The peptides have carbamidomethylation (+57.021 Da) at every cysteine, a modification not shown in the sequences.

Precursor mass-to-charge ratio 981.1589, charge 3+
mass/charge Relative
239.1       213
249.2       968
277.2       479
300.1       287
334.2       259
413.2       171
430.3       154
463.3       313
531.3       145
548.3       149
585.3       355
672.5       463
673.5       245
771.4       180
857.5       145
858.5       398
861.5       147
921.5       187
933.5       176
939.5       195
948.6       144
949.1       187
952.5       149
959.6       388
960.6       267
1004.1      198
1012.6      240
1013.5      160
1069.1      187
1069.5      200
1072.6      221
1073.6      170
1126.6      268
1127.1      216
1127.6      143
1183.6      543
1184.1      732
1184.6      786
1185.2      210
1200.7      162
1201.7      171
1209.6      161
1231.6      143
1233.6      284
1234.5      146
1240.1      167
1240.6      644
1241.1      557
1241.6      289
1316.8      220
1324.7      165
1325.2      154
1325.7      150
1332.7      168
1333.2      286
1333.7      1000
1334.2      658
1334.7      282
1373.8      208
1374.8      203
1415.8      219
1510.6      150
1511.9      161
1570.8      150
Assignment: YLGELNNIQENTHDVQ(+0.98)LTSVSPNNIK [0.40]; or YLGELNN(+0.98)IQENTHDVQLTSVSPNNIK [0.25]; or YLGELNNIQEN(+0.98)THDVQLTSVSPNNIK [0.10]; or YLGELN(+0.98)NIQENTHDVQLTSVSPNNIK [0.05]; or another sequence or form [0.20]
Same sequence; the site is what is uncertain.
Organism: Nitrosopumilus maritimus
Observed mass: 2940.455 Da
Peak labels for the leading candidate: {"249.2": "a2", "277.2": "b2", "334.2": "b3", "463.3": "b4", "548.3": "a5", "585.3": "y5", "672.5": "y6", "673.5": "y6 M+1", "771.4": "y7", "858.5": "y8", "949.1": "y17^2", "959.6": "y9", "960.6": "y9 M+1", "1004.1": "y18-18^2", "1069.5": "y19^2", "1072.6": "y10", "1073.6": "y10 M+1", "1126.6": "y20^2 or b20-18^2", "1183.6": "y21^2", "1184.6": "y11-17", "1201.7": "y11", "1240.6": "y22^2", "1415.8": "y13"}

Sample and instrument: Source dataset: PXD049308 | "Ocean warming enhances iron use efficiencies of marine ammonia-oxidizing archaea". Source species: Nitrosopumilus maritimus SCM1. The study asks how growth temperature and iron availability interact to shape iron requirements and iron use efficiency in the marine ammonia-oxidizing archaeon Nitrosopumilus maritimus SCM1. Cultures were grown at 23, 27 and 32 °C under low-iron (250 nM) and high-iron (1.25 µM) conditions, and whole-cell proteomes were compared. Sample details: strain: SCM1; material: whole cells; medium: trace metal clean medium with 1 mM ammonia. Digestion of the proteins employed trypsin. Spectra from Orbitrap Fusion. Fragment m/z values are accurate only to about 0.5.